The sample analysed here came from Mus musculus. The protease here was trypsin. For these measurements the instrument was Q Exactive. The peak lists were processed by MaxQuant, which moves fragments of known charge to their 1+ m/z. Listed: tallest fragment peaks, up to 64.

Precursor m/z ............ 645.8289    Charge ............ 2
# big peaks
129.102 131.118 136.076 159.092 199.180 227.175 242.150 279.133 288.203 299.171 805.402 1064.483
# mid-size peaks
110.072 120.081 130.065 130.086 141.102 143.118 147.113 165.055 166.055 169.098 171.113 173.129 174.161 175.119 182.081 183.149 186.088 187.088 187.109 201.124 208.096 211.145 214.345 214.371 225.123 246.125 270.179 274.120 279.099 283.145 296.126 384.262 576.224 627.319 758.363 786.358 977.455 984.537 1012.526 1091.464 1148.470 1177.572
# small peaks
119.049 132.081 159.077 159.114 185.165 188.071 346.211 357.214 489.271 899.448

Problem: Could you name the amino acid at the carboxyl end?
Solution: Residue: tyrosine (Y).

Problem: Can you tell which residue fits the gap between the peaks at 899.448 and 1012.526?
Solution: A gap of 113.078 fits leucine or isoleucine (L/I), residue mass 113.084.

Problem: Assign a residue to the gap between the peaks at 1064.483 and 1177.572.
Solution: The gap equals 113.089 and corresponds to leucine or isoleucine (L/I), which has a residue mass of 113.084.

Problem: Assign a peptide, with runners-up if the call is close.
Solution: ILSGDC(+57.02)RPLPY (prob. 0.99)

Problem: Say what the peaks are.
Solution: [(136.076, "Y immonium"), (182.081, "y1"), (199.180, "a2"), (227.175, "b2"), (279.133, "y2"), (489.271, "y4"), (805.402, "y6"), (899.448, "b8"), (977.455, "y8"), (984.537, "a9"), (1012.526, "b9"), (1064.483, "y9"), (1177.572, "y10")]

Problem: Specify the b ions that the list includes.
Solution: b2, b8 and b9.

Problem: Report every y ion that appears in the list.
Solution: y1, y2, y4, y6, y8, y9 and y10.

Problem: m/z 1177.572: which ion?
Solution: Assignment for m/z 1177.572: y10, i.e. the last 10 residues (LSGDCRPLPY), charge 1+.